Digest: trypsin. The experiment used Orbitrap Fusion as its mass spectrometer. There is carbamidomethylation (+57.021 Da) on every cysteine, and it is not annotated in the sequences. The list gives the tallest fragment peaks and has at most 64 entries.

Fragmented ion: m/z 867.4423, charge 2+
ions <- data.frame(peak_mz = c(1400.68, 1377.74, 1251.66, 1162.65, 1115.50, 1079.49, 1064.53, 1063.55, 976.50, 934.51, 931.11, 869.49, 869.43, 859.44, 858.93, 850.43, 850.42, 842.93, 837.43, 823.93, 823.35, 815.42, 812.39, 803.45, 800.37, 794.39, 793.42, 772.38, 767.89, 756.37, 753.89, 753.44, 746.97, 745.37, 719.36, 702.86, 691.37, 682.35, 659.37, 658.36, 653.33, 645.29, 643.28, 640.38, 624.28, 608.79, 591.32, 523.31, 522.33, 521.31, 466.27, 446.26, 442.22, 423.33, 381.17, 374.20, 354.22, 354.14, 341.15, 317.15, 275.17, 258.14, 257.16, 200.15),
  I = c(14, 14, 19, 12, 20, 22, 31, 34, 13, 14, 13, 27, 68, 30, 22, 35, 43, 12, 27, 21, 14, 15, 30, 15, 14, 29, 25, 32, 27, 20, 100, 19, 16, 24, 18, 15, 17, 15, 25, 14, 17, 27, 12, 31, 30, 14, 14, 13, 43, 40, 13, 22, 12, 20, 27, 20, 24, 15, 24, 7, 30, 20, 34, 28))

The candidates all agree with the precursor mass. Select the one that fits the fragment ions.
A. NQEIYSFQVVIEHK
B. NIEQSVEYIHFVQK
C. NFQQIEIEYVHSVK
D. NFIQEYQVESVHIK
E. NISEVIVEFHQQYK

Final answer: B, NIEQSVEYIHFVQK. Totals of matched b and y ions: 1 for A, 10 for B, 1 for C, 1 for D and 3 for E.

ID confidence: very high, 99%
Assigned peaks: 258.14 y2-NH3, 275.17 y2, 521.31 y4, 653.33 b6-H2O, 658.36 y5, 745.37 y12-NH3++, 753.89 y12++, 772.38 a7, 794.39 b13++, 800.37 b7, 858.93 parent-NH3++, 859.44 parent-NH3++ iso1, 934.51 y7, 1063.55 y8, 1162.65 y9, 1377.74 y11